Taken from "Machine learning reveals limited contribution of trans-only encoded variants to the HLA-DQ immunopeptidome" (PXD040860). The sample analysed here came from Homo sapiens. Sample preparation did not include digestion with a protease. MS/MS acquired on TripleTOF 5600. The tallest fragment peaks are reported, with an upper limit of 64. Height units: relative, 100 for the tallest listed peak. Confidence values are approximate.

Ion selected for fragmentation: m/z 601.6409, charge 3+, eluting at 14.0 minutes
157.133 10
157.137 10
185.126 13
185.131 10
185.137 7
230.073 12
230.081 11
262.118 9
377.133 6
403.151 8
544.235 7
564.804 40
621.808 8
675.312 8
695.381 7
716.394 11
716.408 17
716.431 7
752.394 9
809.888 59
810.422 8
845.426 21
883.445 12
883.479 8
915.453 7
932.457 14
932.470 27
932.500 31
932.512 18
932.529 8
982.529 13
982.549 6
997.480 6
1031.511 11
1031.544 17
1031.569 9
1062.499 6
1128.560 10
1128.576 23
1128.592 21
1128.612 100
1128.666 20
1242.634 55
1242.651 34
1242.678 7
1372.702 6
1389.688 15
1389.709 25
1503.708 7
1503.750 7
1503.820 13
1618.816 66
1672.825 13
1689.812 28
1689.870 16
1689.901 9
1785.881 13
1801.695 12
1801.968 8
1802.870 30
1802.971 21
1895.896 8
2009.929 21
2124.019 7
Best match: LADNFNPVSEERGKVQ
Reliability: 0.99
Alternative assignments: -
PTMs: none; Elemental formula: C77H123N23O27; Calculated monoisotopic mass: 1801.8959 Da; Explained intensity: 43%; From protein: Cation-dependent mannose-6-phosphate receptor (M6PR, P20645); Taxon: Homo sapiens; Measured neutral mass: 1801.901 Da
Peak labels: 157.133 a2, 185.126 b2, 230.073 internal DN, 262.118 internal NF, 544.235 b5-NH3, 564.804 y10 2+, 621.808 y11 2+, 675.312 b6, 695.381 y12 2+, 716.408 y6, 752.394 y13 2+, 809.888 y14 2+, 845.426 y7, 915.453 y8-NH3, 932.470 y8, 1031.544 y9, 1128.592 y10, 1242.651 y11, 1372.702 b12, 1389.709 y12, 1503.750 y13, 1618.816 y14, 1672.825 y15-NH3, 1689.812 y15